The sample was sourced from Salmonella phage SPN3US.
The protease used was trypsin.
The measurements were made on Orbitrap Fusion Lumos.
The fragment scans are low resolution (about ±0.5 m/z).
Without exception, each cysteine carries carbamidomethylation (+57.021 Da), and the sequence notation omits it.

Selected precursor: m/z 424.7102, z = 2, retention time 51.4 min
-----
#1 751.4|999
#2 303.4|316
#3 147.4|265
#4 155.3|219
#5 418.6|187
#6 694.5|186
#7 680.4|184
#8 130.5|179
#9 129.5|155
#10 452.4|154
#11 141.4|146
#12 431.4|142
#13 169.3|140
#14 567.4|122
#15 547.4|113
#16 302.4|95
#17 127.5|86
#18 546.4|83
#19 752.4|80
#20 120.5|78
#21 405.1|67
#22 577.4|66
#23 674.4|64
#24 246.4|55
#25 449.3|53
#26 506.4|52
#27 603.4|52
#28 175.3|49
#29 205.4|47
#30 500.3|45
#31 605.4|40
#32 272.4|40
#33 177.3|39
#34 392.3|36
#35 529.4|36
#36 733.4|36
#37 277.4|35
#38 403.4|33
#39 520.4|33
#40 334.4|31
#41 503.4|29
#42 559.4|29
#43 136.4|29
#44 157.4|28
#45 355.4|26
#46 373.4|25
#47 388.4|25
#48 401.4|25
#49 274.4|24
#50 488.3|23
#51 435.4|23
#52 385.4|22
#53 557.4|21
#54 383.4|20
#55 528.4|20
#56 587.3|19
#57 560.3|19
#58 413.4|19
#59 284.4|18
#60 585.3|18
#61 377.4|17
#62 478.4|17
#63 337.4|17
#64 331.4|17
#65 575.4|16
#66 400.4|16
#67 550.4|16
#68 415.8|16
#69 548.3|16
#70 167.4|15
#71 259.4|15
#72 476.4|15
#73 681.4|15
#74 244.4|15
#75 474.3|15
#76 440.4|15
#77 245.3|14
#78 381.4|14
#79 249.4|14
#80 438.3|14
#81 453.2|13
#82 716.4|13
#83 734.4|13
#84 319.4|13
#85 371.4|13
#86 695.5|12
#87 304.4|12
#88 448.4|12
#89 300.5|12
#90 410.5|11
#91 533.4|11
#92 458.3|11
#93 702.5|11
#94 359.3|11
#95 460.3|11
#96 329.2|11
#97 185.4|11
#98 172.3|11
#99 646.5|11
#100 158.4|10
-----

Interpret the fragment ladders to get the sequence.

The precursor m/z of 424.7102 at charge 2+ translates to a neutral mass of 847.406 Da.

For the y series, read from the C-terminus and start from water plus a proton (19.018):
y1 147.4: +128.4 = K/Q
y2 246.4: +99.0 = V
y3 303.4: +57.0 = G
y4 418.6: +115.2 = D
y5 547.4: +128.8 = E
y6 694.5: +147.1 = F
y7 751.4: +56.9 = G
MH+ exceeds the last y ion by 97.0, corresponding to P

b series, N-terminal residue first, counted from a proton (1.007):
b2 155.3: +154.3 = maybe G + P; order not shown
b3 302.4: +147.1 = F
b4 431.4: +129.0 = E
b5 546.4: +115.0 = D
b6 603.4: +57.0 = G
Delta (MH+ - H2O - last b): 227.0 = maybe A + R, or K/Q + V, or L/I + N; order not shown

The matching peptide is PGFEDGVK; 847.408 Da is its calculated mass. These steps cannot tell K from Q.

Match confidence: 0.99
Ions assigned:
  127.5 a(2)+
  147.4 y(1)+
  155.3 b(2)+
  246.4 y(2)+
  302.4 b(3)+
  303.4 y(3)+
  401.4 y(4)-NH3+
  403.4 a(4)+
  418.6 y(4)+
  431.4 b(4)+
  546.4 b(5)+
  547.4 y(5)+
  548.3 y(5)+ iso1
  603.4 b(6)+
  694.5 y(6)+
  695.5 y(6)+ iso1
  751.4 y(7)+
  752.4 y(7)+ iso1